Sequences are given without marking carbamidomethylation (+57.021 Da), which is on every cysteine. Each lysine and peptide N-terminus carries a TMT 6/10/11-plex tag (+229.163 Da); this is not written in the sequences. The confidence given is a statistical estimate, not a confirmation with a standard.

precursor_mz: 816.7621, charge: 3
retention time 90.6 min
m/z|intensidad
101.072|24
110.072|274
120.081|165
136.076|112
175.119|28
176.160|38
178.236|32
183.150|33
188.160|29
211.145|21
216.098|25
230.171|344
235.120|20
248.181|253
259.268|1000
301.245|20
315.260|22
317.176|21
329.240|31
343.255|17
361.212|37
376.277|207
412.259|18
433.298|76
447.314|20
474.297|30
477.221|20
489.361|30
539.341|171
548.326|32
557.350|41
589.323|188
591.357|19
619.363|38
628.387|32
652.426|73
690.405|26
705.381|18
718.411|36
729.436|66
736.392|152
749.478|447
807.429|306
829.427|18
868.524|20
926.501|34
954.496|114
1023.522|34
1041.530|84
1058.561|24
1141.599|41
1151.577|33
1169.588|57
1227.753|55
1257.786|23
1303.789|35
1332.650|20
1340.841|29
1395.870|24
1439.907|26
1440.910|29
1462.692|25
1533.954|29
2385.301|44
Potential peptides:
1. MLDFAFSQYETHPLYK [99%]
Mods: only the fixed ones
Mass error: +1.8 ppm
Intensity explained: 56%
Backbone bonds with an ion: 13 of 15
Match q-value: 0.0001
Taxon: Bacillus subtilis
Order not fixed by the main ion series: E10-H12
Fragment assignments: imm Q 101.072; imm H 110.072; imm F 120.081; imm Y 136.076; int. PL-CO 183.150; int. PL 211.145; int. SQ 216.098; cleaved tag 230.171; int. HP 235.120; b1 361.212; y1 376.277; b2 474.297; y2 539.341; b3 589.323; y3 652.426; b4 736.392; y4 749.478; b5 807.429; a6 926.501; b6 954.496; b7-H2O 1023.522; b7 1041.530; a8 1141.599; b8-H2O 1151.577; b8 1169.588; b9 1332.650

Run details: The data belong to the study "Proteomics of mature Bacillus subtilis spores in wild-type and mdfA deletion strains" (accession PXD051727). The sample derives from Bacillus subtilis PY79. Sample conditions: strain: PY79; material: mature spores; extract: high pH reversed-phase peptide fraction; fraction: 6. Protease: trypsin. Measured on Orbitrap Fusion.